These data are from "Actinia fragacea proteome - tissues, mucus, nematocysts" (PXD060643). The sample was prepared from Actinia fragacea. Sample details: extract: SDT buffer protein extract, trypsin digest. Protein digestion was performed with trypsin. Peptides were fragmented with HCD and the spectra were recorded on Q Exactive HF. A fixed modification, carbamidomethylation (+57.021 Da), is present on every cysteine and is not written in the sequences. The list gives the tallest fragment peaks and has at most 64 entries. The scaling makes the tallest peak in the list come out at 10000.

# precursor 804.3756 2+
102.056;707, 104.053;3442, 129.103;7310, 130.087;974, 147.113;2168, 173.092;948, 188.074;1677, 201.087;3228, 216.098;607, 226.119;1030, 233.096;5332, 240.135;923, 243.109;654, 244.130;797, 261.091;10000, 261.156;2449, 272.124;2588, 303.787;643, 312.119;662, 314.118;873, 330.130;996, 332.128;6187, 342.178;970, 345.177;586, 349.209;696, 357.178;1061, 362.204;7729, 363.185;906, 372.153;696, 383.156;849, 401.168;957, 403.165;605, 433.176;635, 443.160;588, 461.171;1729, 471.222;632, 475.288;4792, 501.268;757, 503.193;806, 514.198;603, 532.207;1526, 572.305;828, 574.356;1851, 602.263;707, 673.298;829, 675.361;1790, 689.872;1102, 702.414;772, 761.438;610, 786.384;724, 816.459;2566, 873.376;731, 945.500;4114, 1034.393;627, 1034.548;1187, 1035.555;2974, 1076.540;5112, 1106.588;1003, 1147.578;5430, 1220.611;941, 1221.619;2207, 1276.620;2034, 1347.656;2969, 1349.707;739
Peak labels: 102.056 imm. E, 104.053 imm. M, 129.103 y1-H2O, 130.087 y1-NH3, 147.113 y1, 173.092 int EA-CO, 201.087 int EA, 216.098 int TN, 233.096 a2, 243.109 int NQ, 244.130 y2-NH3, 261.091 b2, 261.156 y2, 272.124 int AEA, 312.119 int EAE-H2O, 314.118 b3-H2O, 330.130 int EAE, 332.128 b3, 342.178 int NQV, 345.177 y3-NH3, 362.204 y3, 372.153 int ENQ, 401.168 int EAEA, 403.165 int AEAM, 433.176 a4, 443.160 b4-H2O, 461.171 b4, 471.222 int ENQV, 475.288 y4, 503.193 int MENQ, 514.198 b5-H2O, 532.207 b5, 574.356 y5, 702.414 y6, 816.459 y7, 945.500 y8, 1034.393 b9, 1076.540 y9, 1147.578 y10, 1276.620 y11, 1347.656 y12
Ranking: {"MEAEAMENQVITNK": 0.99}
Modifications: none | Precursor mass error: +2.2 ppm | Explained intensity: 80% | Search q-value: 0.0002 | Neutral mass: 1606.737 Da